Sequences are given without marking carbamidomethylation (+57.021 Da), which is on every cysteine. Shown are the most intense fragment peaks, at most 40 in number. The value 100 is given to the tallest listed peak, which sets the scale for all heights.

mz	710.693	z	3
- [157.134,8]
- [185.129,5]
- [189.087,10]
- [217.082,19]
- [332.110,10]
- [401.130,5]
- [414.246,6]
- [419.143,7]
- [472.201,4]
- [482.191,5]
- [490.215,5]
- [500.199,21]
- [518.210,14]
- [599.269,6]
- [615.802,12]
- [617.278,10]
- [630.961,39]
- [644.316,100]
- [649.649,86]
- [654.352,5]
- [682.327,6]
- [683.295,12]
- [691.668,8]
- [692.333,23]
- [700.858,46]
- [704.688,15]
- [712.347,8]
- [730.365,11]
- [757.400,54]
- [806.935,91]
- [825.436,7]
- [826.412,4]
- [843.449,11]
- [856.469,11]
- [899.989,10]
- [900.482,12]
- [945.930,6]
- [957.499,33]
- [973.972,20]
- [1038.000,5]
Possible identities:
- SEDSVVLLGCQDSPGLRAAR: probable, 90%
PTMs: only the fixed ones
Elemental formula: C87H148N28O32S
Explained intensity: 68%
Observed mass: 2129.057 Da
Order not fixed by the main ion series: S1-E2, C10-D12, S13-R20
Interpreted peaks:
ion	m/z
y12^2	644.316
y15^2	806.935
y14^2	757.400
y13^2	700.858
y18^2	957.499
b5-18	500.199
b2	217.082
parent-18^3	704.688
b5	518.210
y11^2	615.802
b8	843.449
y16^2	856.469
b7	730.365
b3	332.110
y17^2	899.989
b6	617.278
a2	189.087
b7-18	712.347
b4	419.143
b8-18	825.436
b6-18	599.269
y8^2	414.246
b4-18	401.130
a5	490.215

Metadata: MS/MS fragmentation: HCD. Source: synthetic peptides.